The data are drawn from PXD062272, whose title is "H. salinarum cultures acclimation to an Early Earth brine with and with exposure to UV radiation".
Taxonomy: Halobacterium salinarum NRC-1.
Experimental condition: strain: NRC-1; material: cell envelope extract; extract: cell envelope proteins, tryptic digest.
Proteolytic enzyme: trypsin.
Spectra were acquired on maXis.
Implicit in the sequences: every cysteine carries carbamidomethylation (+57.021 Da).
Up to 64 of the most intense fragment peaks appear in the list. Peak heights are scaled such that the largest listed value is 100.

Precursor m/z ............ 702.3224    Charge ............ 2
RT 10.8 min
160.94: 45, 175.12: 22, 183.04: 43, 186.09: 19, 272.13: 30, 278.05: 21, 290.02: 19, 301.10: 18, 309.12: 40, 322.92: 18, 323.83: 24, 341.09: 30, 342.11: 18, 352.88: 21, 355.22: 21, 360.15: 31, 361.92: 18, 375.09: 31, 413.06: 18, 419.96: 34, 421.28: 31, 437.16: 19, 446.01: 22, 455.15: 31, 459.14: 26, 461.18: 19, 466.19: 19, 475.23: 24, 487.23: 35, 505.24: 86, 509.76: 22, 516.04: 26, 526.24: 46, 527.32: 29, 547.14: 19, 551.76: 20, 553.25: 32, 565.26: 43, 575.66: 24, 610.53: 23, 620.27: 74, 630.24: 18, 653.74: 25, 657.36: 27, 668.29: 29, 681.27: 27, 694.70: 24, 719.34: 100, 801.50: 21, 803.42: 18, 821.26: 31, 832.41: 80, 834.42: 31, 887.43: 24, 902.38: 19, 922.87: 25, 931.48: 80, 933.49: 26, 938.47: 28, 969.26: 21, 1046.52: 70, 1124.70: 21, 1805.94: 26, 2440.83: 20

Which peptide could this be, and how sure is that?
GDNADVLVDQSDR, confident, 99%

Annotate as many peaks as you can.
mz,ion
175.12,y1
505.24,y4
620.27,y5
719.34,y6
832.41,y7
931.48,y8
1046.52,y9
360.15,y3-NH3
487.23,y4-H2O
455.15,b5-H2O
668.29,b7-NH3

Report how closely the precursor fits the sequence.
Error -1.6 ppm vs. calculated m/z 702.3235.

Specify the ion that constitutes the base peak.
What appears at m/z 719.34 is y6, namely the last 6 residues (VDQSDR), charge 1+.